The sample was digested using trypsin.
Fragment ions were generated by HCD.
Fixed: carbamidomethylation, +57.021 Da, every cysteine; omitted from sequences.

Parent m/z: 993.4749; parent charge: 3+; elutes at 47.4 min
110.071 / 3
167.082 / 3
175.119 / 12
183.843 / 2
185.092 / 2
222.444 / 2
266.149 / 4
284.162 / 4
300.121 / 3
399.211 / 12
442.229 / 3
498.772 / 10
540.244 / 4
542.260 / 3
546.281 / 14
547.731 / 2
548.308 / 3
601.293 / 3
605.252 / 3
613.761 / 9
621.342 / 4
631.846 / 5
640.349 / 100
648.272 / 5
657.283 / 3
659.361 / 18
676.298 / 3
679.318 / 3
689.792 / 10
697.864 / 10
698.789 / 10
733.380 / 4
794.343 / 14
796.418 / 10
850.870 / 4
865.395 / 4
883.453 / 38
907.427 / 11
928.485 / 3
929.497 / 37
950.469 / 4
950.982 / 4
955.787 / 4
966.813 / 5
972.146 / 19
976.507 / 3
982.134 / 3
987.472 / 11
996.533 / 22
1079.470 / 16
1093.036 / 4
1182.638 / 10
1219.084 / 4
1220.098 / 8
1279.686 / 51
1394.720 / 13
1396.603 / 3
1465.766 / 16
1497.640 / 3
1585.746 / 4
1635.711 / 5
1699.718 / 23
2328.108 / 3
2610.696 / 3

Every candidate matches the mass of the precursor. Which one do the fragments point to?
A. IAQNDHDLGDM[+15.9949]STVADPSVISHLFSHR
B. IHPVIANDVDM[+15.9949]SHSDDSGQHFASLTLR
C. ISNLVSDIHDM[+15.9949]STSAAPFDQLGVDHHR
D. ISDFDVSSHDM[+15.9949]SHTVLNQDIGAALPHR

Final answer: A, IAQNDHDLGDM[+15.9949]STVADPSVISHLFSHR.

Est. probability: 0.99
Peak identities:
  110.071 imm H
  167.082 internal PS-H2O
  175.119 y1
  185.092 internal PS
  266.149 internal PSV-H2O
  284.162 internal PSV
  300.121 internal DPS
  399.211 y3
  442.229 y7++
  498.772 y8++
  540.244 b10++
  542.260 b5
  546.281 y4
  548.308 y9++
  605.252 b11-NH3++
  613.761 b11++
  631.846 y11-NH3++
  640.349 y11++
  648.272 b12-H2O++
  657.283 b12++
  659.361 y5
  679.318 b6
  697.864 y12++
  698.789 b13-H2O++
  733.380 y13++
  794.343 b7
  796.418 y6
  883.453 y7
  907.427 b8
  950.469 y17++
  972.146 parent-CH4SO+++
  987.472 parent-H2O+++
  996.533 y8
  1079.470 b10
  1093.036 y20++
  1182.638 y10
  1219.084 y22++
  1279.686 y11
  1394.720 y12
  1396.603 b13-H2O
  1465.766 y13
  1699.718 b16